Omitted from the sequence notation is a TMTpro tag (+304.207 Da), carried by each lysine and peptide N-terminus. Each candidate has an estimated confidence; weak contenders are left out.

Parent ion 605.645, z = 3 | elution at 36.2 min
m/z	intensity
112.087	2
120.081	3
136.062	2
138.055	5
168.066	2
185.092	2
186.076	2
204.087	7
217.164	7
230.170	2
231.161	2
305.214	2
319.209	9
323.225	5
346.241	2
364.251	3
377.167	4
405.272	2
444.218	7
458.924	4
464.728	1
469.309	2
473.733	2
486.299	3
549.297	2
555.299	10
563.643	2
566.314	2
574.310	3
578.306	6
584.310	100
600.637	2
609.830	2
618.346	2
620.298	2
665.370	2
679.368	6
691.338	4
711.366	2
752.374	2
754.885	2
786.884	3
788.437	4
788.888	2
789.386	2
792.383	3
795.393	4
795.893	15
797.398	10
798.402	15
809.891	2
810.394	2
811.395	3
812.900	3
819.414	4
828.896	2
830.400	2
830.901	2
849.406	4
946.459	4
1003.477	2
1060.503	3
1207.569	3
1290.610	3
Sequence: RM[Oxidation]FGGPGTASRPSSS [0.90]
Modified residues: oxidation on M2
Formula: C69[13C]7H124N22[15N]2O25S
Calculated mass: 1813.9066 Da
Backbone bonds with an ion: 10 of 14
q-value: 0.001
Source protein: Vimentin (VIM, P08670)
Residues: 13-27
Measured neutral mass: 1813.913 Da
Termini: one end was not made by the enzyme
Residues the ladder does not order: S10-R11, P12-S15
Annotation: 377.167 (y4), 620.298 (y6 +SR), 691.338 (y7 +A), 792.383 (y8 +T), 849.406 (y9 +G), 946.459 (y10 +P), 473.733 (y10²⁺), 1003.477 (y11 +G), 1060.503 (y12 +G), 1207.569 (y13 +F), 231.161 (b1²⁺ +R), 464.728 (y10-H2O²⁺), 1290.610 (y14-CH4SO), 711.366 (b11-NH3²⁺), 584.310 (p-CH4SO³⁺), 112.087 (imm R-NH3), 120.081 (imm F), 305.214 (tag ion)

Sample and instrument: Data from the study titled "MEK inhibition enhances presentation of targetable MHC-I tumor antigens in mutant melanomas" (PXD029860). This sample is of Homo sapiens origin. MHC-I peptide immunoprecipitation from melanoma cell lines treated with MEK inhibitors (binimetinib or trametinib), multiplexed quantitative LC-MS/MS on Orbitrap Q Exactive HF-X or Orbitrap Exploris 480. Experimental condition: strain: SK-MEL-2; material: melanoma cells. The digest was prepared with trypsin. Mass spectrometer Orbitrap Exploris 480, fragmentation HCD.